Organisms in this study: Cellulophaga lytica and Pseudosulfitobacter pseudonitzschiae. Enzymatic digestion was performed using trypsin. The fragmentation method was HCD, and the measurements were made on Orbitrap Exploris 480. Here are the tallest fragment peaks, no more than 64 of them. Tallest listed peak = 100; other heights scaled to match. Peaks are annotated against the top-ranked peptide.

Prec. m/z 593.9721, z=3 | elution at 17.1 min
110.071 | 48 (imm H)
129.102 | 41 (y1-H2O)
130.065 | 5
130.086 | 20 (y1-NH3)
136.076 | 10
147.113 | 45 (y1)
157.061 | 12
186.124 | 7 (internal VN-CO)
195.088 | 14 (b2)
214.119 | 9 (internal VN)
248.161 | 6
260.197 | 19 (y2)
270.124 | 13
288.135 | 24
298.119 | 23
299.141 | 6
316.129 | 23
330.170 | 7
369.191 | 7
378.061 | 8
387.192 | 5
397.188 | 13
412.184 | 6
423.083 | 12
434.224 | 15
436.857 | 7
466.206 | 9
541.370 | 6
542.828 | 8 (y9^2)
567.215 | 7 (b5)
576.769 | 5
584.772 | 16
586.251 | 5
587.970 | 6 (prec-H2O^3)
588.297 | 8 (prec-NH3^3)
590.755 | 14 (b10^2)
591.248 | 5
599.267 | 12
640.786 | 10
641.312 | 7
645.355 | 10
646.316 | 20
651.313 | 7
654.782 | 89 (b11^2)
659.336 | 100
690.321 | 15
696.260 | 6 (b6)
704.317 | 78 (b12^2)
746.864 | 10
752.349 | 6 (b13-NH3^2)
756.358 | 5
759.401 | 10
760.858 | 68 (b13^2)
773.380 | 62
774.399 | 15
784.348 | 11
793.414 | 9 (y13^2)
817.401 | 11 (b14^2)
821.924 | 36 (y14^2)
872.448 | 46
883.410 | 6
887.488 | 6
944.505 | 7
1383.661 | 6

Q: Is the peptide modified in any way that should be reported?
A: None to report.

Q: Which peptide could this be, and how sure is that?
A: HGQEDEDRVNQVLIK
Conf.: 99%
Probably co-isolated: EWVNPQGETK [z=2] - y2 = 248.161; b2 = 316.129; y4 = 434.224; y6 = 659.336; y7 = 773.380; y8 = 872.448